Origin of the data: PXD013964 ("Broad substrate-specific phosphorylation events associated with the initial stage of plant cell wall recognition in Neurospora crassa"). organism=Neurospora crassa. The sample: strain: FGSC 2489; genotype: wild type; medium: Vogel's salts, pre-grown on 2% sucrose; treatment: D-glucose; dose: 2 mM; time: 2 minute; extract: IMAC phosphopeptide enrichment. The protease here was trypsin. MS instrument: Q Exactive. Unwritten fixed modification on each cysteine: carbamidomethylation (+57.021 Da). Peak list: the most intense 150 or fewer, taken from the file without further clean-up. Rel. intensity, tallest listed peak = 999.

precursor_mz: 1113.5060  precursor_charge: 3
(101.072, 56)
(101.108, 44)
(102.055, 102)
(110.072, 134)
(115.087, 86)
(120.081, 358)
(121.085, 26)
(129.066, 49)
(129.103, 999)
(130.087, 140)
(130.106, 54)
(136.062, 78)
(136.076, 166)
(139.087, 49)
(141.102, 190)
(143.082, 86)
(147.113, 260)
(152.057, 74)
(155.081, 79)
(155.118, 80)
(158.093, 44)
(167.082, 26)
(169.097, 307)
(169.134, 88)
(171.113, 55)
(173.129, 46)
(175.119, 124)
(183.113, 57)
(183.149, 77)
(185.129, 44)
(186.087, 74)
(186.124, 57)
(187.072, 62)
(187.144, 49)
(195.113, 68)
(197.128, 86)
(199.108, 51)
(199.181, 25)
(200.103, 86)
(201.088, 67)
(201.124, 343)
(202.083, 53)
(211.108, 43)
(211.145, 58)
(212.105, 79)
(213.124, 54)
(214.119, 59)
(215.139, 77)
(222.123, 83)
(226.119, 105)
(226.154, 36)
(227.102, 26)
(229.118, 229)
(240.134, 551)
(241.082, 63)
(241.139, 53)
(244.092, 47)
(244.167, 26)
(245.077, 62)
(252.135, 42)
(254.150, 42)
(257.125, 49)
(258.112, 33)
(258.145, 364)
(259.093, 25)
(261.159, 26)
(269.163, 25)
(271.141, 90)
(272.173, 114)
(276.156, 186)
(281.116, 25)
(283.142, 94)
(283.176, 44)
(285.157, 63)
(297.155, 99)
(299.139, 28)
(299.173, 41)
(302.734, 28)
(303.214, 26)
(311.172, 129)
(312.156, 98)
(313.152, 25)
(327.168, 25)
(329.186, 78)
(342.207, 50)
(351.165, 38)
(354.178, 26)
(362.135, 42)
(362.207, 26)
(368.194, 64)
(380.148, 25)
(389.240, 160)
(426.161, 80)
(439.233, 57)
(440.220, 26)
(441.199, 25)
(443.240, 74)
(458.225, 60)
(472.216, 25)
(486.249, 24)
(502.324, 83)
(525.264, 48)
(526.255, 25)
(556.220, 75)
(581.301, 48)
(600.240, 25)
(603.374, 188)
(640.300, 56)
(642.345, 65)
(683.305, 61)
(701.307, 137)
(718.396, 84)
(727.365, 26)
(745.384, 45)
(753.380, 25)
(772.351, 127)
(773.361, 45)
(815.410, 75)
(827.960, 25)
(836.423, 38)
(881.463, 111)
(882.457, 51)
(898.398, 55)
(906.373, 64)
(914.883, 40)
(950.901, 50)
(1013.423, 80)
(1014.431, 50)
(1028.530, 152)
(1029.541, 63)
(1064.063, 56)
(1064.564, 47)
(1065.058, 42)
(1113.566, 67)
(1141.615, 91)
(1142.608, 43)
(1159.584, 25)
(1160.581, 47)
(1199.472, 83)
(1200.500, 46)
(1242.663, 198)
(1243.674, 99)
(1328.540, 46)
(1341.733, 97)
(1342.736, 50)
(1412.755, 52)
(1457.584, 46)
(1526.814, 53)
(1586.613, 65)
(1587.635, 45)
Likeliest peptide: KEAEGGEAGS[+79.9663]DADEEEKNAVTLFYDTLIEK, 90%
Calculated mass: 3337.4763 Da | Intensity explained: 59% | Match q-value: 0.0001 | Source protein: FACT complex subunit ctc-1 (ctc-1, Q7RWW0) | Organism: Neurospora crassa | Observed mass: 3337.496 Da
Peaks accounted for:
y1 147.11
y2 276.16
y3 389.24
y4 502.32
y5 603.37
y6 718.40
y7 881.46
y8 1028.53
y9 1141.62
y10 1242.66
y11 1341.73
y13 1526.81
y14 2+ 827.96
b2 258.15
b3 329.19
b4 458.23
b7 701.31
b8 772.35
y1-H2O 129.10
y1-NH3 130.09
b2-H2O 240.13
b3-H2O 311.17
b3-NH3 312.16
b4-NH3 441.20
b7-H2O 683.31
b10-H3PO4 898.40
b11-H3PO4 1013.42
b13-H3PO4 1199.47
b13-H3PO4 2+ 600.24
b16-H3PO4 1586.61
b18-H3PO4 2+ 914.88
a1 101.11
internal AG-CO 101.07
internal AG 129.07
internal NA-CO 158.09
internal AV 171.11
internal VT-CO 173.13
internal VT-H2O 183.11
internal NA 186.09
internal EG 187.07
internal TL-CO 187.14
internal TL-H2O 197.13
internal EA 201.09
internal VT 201.12
internal TL 215.14
internal EE-H2O 241.08
internal EGG 244.09
internal DE 245.08
internal EE 259.09
internal LF 261.16
internal NAV 285.16
internal YDT-H2O 362.14
internal TLF 362.21
internal YDT 380.15
imm E 102.06
imm F 120.08
imm Y 136.08
imm F isotope 121.09
y1-H2O isotope 130.11
b2-H2O isotope 241.14
b8 isotope 773.36
b11-H3PO4 isotope 1014.43
y8 isotope 1029.54
y10 isotope 1243.67
y11 isotope 1342.74